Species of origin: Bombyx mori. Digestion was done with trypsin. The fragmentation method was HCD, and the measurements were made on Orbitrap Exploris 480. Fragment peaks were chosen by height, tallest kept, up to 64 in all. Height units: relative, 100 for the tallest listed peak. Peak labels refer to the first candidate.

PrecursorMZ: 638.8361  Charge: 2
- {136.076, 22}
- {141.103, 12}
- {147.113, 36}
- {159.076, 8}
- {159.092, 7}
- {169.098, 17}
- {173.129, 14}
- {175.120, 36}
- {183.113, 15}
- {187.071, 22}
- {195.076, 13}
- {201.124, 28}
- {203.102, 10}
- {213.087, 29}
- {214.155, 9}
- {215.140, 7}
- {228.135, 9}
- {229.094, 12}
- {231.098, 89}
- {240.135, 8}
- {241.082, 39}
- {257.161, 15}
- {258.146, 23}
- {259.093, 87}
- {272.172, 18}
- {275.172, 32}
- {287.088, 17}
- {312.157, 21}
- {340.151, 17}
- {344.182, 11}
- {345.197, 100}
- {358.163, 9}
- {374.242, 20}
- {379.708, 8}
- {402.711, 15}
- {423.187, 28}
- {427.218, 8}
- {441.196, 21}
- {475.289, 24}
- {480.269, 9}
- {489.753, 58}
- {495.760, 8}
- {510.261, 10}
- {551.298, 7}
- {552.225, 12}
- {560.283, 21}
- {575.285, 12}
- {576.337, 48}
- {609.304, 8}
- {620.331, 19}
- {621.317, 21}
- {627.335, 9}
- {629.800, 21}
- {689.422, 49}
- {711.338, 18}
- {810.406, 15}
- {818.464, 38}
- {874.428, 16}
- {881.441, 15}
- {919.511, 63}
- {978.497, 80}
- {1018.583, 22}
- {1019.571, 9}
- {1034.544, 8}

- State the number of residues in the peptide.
  11 residues in total.

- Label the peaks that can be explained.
  147.113 is y1 +K; 275.172 is y2 +Q; 374.242 is y3 +V; 475.289 is y4 +T; 576.337 is y5 +T; 689.422 is y6 +I; 818.464 is y7 +E; 919.511 is y8 +T; 1018.583 is y9 +V; 259.093 is b2 +EE; 358.163 is b3 +V; 257.161 is y2-H2O; 258.146 is y2-NH3; 241.082 is b2-H2O; 340.151 is b3-H2O; 441.196 is b4-H2O; 231.098 is a2; 173.129 is internal-VT-CO; 183.113 is internal-VT-H2O; 201.124 is internal-VT; 203.102 is internal-TT; 215.140 is internal-IT; 228.135 is internal-VQ; 344.182 is internal-TEI

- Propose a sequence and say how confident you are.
  EEVTEITTVQK [99%]
Probable second peptide in the scan: DALPAVC[+57.0215]AHAPR [z=2] - 175.120 is y1; 187.071 is b2; 272.172 is y2; 480.269 is y4; 711.338 is y6; 810.406 is y7; 881.441 is y8; 978.497 is y9